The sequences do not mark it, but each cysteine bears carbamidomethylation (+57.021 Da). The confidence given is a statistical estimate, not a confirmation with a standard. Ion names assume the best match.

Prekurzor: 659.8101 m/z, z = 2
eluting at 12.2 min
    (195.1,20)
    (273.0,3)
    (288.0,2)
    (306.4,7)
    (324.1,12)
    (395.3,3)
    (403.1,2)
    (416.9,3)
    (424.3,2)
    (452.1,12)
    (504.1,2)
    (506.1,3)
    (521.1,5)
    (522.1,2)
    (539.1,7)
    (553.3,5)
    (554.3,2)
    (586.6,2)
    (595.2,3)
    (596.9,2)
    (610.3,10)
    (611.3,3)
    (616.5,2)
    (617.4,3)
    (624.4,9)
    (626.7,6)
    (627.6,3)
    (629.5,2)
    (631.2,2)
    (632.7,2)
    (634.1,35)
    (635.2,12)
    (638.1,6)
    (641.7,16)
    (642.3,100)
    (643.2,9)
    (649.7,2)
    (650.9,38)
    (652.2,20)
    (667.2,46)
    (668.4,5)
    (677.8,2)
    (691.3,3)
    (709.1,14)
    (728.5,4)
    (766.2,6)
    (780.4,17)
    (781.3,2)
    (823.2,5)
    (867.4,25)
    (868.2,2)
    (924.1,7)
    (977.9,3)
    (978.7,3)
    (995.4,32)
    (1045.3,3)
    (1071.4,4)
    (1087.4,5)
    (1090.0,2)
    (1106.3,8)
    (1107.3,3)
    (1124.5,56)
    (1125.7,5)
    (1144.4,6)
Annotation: 395.3 -> y3 +YGR | 553.3 -> y5 +GT | 610.3 -> y6 +G | 667.2 -> y7 +G | 780.4 -> y8 +I | 867.4 -> y9 +S | 995.4 -> y10 +Q | 1124.5 -> y11 +E | 631.2 -> y12++ +H | 195.1 -> b2 +GH | 324.1 -> b3 +E | 452.1 -> b4 +Q | 539.1 -> b5 +S | 652.2 -> b6 +I | 709.1 -> b7 +G | 766.2 -> b8 +G | 823.2 -> b9 +G | 1087.4 -> b11 +TY | 1144.4 -> b12 +G | 1106.3 -> y11-H2O | 521.1 -> b5-H2O | 691.3 -> b7-H2O | 650.9 -> p-H2O++ | 554.3 -> y5 isotope | 611.3 -> y6 isotope | 668.4 -> y7 isotope | 781.3 -> y8 isotope | 868.2 -> y9 isotope | 1125.7 -> y11 isotope
Best hit: GHEQSIGGGTYGR (prob. 99%)
Mods: none | Elemental formula: C54H83N19O20 | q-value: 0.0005 | Source protein: Succinyl-diaminopimelate desuccinylase (C8U37_109141, A0A2T5IKL9) | Protein positions: 408-420 | Protein's organism: Trichococcus patagoniensis | Measured neutral mass: 1317.606 Da | Order not shown by the fragments: none

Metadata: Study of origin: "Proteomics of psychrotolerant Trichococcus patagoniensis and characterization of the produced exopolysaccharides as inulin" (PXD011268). The sample comes from Trichococcus patagoniensis. Sample conditions: strain: DSM 18806T; material: cells; treatment: growth at 30 °C; extract: French press lysate, in-gel tryptic digest; fraction: gel slice b. The digest was prepared with trypsin. Peptides were fragmented with CID and the spectra were recorded on LTQ Orbitrap. Fragments were measured at unit resolution, so match them within 0.5 m/z.